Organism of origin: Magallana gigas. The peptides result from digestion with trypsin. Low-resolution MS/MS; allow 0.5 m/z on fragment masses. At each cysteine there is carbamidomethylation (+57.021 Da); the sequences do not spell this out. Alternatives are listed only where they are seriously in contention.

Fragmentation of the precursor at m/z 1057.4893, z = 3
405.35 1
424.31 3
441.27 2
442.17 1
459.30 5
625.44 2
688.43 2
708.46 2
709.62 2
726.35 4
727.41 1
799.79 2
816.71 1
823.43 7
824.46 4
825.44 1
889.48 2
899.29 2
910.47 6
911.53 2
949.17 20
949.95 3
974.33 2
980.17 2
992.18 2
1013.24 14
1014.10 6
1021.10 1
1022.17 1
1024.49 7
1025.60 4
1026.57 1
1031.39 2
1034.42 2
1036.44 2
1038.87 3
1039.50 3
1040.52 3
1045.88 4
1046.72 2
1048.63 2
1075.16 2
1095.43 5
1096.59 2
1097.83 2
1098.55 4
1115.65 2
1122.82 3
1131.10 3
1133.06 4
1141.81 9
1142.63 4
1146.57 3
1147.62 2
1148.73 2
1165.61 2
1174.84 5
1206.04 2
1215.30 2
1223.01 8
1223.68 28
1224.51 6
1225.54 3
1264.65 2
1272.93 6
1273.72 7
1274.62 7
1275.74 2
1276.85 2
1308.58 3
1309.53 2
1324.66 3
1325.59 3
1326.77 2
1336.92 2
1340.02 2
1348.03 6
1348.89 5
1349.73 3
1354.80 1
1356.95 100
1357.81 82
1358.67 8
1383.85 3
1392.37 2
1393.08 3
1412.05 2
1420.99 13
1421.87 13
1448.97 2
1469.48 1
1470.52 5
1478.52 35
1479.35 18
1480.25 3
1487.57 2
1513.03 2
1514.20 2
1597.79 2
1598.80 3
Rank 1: SQN[Deamidated]GAPAVYSAVKPSDSWTQANSPTGYEEK
Conf.: probable
Lower-ranked matches: none found
Elemental formula: C137H204N36O51 | Theoretical neutral mass: 3169.4476 Da | Precursor mass error: -0.5 ppm | Bond coverage: 15 of 29 | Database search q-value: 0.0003 | Precursor neutral mass: 3169.446 Da | Order taken from the database: S1-Q2, P6-A7, V8-Y9, S10-V12, P14-W18, P24-T25, G26-K30
Assignments:
b5-H2O	441.27
b5	459.30
y5	625.44
y7	823.43
y7 M+1	824.46
b9	889.48
y8	910.47
y8 M+1	911.53
y17++	949.17
y18++	1013.24
y9	1024.49
y9 M+1	1025.60
y10	1095.43
y10 M+1	1096.59
b22++	1131.10
y21++	1141.81
b12	1146.57
b12 M+1	1147.62
y11	1223.68
y11 M+1	1224.51
y23++	1272.93
b25++	1273.72
y12	1324.66
y25++	1356.95
y26++	1392.37
y27++	1420.99
y28++	1478.52